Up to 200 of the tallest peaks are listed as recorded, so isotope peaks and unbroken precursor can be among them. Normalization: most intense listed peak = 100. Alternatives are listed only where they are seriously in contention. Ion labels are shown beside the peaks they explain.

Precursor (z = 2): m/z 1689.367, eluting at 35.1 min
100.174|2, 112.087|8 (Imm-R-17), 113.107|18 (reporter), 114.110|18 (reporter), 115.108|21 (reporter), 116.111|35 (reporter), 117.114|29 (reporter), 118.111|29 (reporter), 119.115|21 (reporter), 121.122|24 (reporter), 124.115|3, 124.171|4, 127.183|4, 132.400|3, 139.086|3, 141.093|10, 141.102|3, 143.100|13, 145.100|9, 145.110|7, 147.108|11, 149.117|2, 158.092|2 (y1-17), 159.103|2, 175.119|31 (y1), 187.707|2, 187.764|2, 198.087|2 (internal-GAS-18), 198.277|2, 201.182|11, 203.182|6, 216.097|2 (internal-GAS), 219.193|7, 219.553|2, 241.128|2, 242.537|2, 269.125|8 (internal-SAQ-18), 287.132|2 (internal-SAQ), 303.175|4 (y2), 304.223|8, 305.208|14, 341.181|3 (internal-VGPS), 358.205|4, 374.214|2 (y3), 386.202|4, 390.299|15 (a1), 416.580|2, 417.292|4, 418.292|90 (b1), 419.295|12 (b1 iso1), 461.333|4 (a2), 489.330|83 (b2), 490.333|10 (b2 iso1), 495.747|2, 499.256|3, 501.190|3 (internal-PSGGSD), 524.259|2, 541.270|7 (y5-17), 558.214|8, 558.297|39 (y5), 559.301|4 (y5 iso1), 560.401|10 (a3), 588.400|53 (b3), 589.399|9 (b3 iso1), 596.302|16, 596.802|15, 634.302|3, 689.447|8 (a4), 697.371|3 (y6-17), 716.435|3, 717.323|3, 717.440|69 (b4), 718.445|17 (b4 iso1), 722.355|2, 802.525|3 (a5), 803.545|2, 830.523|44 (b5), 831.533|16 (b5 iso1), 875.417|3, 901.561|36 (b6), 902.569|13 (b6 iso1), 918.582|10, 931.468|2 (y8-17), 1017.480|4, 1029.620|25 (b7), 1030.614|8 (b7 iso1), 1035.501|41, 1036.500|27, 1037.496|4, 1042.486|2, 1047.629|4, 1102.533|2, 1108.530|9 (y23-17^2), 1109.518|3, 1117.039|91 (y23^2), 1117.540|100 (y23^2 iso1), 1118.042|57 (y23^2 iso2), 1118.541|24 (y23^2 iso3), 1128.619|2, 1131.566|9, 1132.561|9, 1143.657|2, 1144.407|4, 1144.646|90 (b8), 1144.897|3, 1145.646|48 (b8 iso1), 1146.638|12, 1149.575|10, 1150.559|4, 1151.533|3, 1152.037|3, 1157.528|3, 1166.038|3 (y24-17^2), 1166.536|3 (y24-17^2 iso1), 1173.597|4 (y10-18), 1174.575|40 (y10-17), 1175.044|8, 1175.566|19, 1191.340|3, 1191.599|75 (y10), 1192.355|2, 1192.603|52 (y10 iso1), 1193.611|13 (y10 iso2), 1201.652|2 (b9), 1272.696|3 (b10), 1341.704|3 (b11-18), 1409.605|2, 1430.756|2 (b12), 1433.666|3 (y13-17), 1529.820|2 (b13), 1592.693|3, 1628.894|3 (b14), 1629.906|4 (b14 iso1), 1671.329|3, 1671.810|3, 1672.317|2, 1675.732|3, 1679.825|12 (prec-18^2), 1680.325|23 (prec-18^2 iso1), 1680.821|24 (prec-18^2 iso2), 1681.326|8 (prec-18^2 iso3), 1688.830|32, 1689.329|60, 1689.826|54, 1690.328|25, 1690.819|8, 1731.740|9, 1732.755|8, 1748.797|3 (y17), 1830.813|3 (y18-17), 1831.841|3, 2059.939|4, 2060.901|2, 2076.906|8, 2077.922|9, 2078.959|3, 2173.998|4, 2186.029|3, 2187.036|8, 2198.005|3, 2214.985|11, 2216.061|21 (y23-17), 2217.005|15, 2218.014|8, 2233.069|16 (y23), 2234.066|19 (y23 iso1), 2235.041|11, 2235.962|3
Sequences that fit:
  (itraq8)-LAVELAQN(deam)GASAVVGPSGGSDGWAYRPSAQR selected as M+1, 90%
Molecular formula: C139[13C]7H230N43[15N]O48 | Share of listed intensity explained: 69% | Taxon: Microcystis aeruginosa | Residues whose order the peaks leave open: S11-A12, G15-D21, G22-R26, P27-S28

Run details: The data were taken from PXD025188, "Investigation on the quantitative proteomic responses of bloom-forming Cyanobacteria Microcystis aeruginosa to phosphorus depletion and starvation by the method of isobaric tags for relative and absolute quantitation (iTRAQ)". The sample originates from Microcystis aeruginosa. Cells ground in liquid nitrogen, TCA/acetone precipitation, SDT lysis, FASP trypsin digestion, 8-plex iTRAQ labelling, pooled, SCX fractionation into 15 fractions, C18 nanoLC-MS/MS (60 min) on Q Exactive, positive mode, top-10 HCD. Experimental condition: strain: FACHB-905; material: cells; medium: BG-11 with varied phosphorus; time: 7 days; mixed conditions: phosphorus 5.4 mg/L (2 replicates), 0.054 mg/L (3 replicates), 0 mg/L (3 replicates); fraction: SCX fraction 8. The peptides come from proteins digested with trypsin. Setup: Q Exactive HF, HCD.